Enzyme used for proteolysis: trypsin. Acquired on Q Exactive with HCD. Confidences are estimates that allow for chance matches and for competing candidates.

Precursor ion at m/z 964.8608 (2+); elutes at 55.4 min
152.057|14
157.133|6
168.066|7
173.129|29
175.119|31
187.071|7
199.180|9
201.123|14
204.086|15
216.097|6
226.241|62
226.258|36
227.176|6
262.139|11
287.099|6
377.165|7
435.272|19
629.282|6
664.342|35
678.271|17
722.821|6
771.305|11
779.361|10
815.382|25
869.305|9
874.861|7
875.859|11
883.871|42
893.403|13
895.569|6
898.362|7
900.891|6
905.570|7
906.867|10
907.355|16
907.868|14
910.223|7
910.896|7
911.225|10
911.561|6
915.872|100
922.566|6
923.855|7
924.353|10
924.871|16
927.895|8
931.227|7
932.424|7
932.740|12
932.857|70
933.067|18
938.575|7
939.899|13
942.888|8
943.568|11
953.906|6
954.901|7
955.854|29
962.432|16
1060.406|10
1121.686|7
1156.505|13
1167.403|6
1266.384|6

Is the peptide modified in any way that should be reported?
Yes, as follows: cyclisation to pyroglutamate on the N-terminus, oxidation on M2 and phosphorylation on S9.

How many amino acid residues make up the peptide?
Number of residues: 17.

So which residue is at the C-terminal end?
R (arginine).

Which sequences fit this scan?
(pyro)-QM(ox)EGETGHS(ph)NDGGDLFR
Est. probability: 0.99

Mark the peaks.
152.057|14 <?>
157.133|6 <?>
168.066|7 <?>
173.129|29 <?>
175.119|31 <y1>
187.071|7 <?>
199.180|9 <?>
201.123|14 <?>
204.086|15 <?>
216.097|6 <?>
226.241|62 <?>
226.258|36 <?>
227.176|6 <?>
262.139|11 <?>
287.099|6 <NDG internal>
377.165|7 <?>
435.272|19 <y3>
629.282|6 <y12-H3PO4++>
664.342|35 <y6>
678.271|17 <y12++>
722.821|6 <?>
771.305|11 <y14++>
779.361|10 <y7>
815.382|25 <?>
869.305|9 <b8>
874.861|7 <?>
875.859|11 <?>
883.871|42 <?>
893.403|13 <y8>
895.569|6 <?>
898.362|7 <?>
900.891|6 <?>
905.570|7 <?>
906.867|10 <?>
907.355|16 <?>
907.868|14 <?>
910.223|7 <?>
910.896|7 <?>
911.225|10 <?>
911.561|6 <?>
915.872|100 <parent-H3PO4++>
922.566|6 <?>
923.855|7 <?>
924.353|10 <?>
924.871|16 <?>
927.895|8 <?>
931.227|7 <?>
932.424|7 <?>
932.740|12 <?>
932.857|70 <parent-CH4SO++>
933.067|18 <?>
938.575|7 <?>
939.899|13 <?>
942.888|8 <?>
943.568|11 <?>
953.906|6 <?>
954.901|7 <?>
955.854|29 <parent-H2O++>
962.432|16 <y9-H3PO4>
1060.406|10 <y9>
1121.686|7 <?>
1156.505|13 <y11-H3PO4>
1167.403|6 <b11-H3PO4>
1266.384|6 <?>

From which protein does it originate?
MAP3K epsilon protein kinase 1 (M3KE1, Q9LJD8), residues 525 to 541 (not unique: other genes encoding it, 3).